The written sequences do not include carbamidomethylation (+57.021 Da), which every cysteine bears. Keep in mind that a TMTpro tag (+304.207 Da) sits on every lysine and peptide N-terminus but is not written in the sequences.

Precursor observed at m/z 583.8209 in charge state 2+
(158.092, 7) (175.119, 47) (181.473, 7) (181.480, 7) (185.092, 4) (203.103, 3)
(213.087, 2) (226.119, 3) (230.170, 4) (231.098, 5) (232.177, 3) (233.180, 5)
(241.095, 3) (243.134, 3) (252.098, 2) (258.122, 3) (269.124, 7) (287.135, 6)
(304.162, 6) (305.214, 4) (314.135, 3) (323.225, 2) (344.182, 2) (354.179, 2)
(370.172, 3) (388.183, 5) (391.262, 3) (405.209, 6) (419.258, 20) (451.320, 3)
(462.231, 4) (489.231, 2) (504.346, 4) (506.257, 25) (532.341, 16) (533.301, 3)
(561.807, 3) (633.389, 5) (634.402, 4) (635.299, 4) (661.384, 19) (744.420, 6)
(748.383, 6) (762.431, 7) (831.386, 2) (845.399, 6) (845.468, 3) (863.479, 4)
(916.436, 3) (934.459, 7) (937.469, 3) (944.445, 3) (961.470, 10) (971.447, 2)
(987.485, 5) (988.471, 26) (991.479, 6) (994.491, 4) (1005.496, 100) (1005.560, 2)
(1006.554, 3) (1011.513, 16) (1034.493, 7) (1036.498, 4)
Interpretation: NLETTER
Reliability: high, 99%
Modifications: only the fixed ones | Elemental formula: C42[13C]7H84N12[15N]2O18 | Theoretical neutral mass: 1165.6264 Da | Precursor mass error: +0.8 ppm | Share of listed intensity explained: 45% | Backbone bonds with an ion: 6 of 6 | Measured neutral mass: 1165.627 Da | Peptide ends: one end was not made by the enzyme
Ions assigned: 158.092 y1-NH3, 175.119 y1, 185.092 int TT-H2O, 203.103 int TT, 213.087 int ET-H2O, 231.098 int ET, 243.134 int LE, 287.135 y2-NH3, 304.162 y2, 305.214 tag ion, 344.182 int LET, 388.183 y3-NH3, 391.262 a1, 405.209 y3, 419.258 b1, 489.231 y4-NH3, 504.346 a2, 506.257 y4, 532.341 b2, 633.389 a3, 635.299 y5, 661.384 b3, 744.420 b4-H2O, 748.383 y6, 762.431 b4, 845.468 b5-H2O, 863.479 b5

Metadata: The study covers Homo sapiens and Mus musculus. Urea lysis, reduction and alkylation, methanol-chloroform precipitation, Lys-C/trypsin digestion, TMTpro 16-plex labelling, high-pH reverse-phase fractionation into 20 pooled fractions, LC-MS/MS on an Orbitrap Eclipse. Sample details: run type: fraction series; material: hippocampus; tmt channels: wild type and Crbn knockout mice (4 each); fraction: 7. Proteins were subjected to digestion with trypsin. Spectra from Orbitrap Eclipse, fragmentation method HCD.